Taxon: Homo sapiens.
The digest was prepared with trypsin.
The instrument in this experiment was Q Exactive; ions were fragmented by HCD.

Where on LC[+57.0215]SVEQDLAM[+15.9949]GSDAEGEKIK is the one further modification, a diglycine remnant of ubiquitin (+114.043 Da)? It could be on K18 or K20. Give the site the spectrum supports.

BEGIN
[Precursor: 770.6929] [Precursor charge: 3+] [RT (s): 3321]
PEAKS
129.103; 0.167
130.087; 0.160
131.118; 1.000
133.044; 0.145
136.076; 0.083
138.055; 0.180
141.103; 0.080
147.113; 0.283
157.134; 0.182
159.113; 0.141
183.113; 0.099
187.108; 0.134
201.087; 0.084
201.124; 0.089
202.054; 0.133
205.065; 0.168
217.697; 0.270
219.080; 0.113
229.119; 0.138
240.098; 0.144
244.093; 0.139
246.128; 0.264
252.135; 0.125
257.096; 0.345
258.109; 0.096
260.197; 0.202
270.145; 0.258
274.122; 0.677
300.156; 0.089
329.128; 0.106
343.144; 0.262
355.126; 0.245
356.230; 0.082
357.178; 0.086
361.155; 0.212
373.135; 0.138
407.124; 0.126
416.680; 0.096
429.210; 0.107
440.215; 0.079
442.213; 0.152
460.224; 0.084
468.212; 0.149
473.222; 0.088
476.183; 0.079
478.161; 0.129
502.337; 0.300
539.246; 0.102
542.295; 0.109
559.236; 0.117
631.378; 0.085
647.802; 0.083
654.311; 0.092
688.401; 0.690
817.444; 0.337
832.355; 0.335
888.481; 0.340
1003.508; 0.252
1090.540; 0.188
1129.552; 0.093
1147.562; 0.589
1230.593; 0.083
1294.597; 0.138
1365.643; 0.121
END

The modification is on K18: LC[+57.0215]SVEQDLAM[+15.9949]GSDAEGEK[+114.0429]IK. The modification must be on K18, not on K20, to fit y1 at 147.113 and y2 at 260.197.

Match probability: 0.99
Identified fragments: 129.10: y1-18 | 130.09: y1-17 | 133.04: immonium C(cam) | 147.11: y1 | 159.11: SV-28 internal | 187.11: SV internal | 201.09: AE internal | 201.12: VE-28 internal | 205.07: M[+15.9949]G internal | 219.08: AM[+15.9949] internal | 229.12: VE internal | 240.10: EQ-18 internal | 244.09: QD internal | 246.13: a2 | 258.11: EQ internal | 260.20: y2 | 274.12: b2 | 300.16: DLA internal | 343.14: b3-18 | 355.13: EQD-18 internal | 356.23: K[+114.0429]I internal | 357.18: VEQ internal | 361.16: b3 | 373.14: EQD internal | 407.12: M[+15.9949]GSD internal | 429.21: GEK[+114.0429] internal | 442.21: b4-18 | 460.22: b4 | 476.18: C[+57.0215]SVE internal | 502.34: y3 | 542.30: GEK[+114.0429]I internal | 631.38: y4 | 647.80: y11^2 | 688.40: y5 | 817.44: y6 | 832.36: b7 | 888.48: y7 | 1003.51: y8 | 1090.54: y9 | 1129.55: y10-18 | 1147.56: y10 | 1230.59: y11-64 | 1294.60: y11 | 1365.64: y12